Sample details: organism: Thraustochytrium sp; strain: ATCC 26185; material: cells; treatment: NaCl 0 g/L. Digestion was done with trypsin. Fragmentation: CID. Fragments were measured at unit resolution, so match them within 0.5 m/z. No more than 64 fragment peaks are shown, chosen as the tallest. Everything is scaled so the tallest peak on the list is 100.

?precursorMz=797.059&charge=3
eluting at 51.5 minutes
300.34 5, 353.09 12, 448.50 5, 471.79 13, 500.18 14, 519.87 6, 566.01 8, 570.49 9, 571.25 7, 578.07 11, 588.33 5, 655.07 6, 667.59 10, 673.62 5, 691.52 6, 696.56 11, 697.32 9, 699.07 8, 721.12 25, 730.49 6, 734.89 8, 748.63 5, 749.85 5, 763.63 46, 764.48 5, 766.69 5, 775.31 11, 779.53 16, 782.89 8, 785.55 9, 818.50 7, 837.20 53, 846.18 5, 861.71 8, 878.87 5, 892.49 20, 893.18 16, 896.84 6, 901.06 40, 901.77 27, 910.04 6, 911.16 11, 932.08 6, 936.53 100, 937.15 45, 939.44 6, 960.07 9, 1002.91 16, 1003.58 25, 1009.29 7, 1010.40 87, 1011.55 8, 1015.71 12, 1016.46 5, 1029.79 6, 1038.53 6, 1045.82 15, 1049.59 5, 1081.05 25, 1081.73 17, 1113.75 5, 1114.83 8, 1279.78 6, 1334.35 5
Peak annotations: y(9) = 1038.53, y(9)^2 = 519.87, y(13)^2 = 734.89, y(14)^2 = 763.63, y(15)^2 = 837.20, y(16)^2 = 901.06, y(17)^2 = 936.53, y(18)^2 = 1010.40, y(19)^2 = 1045.82, y(20)^2 = 1081.05, y(20)^3 = 721.12, b(3) = 300.34, b(17)^2 = 861.71, b(4)-H2O = 353.09, b(5)-H2O = 500.18, b(13)-H2O^2 or y(5) = 667.59
Possible peptides:
1) EVAAFAQFGSDLDAATQHQLNR: confident, 99%
Modifications: none
Monoisotopic mass: 2388.1458 Da
Matched intensity: 50%
Bonds covered: 10 of 21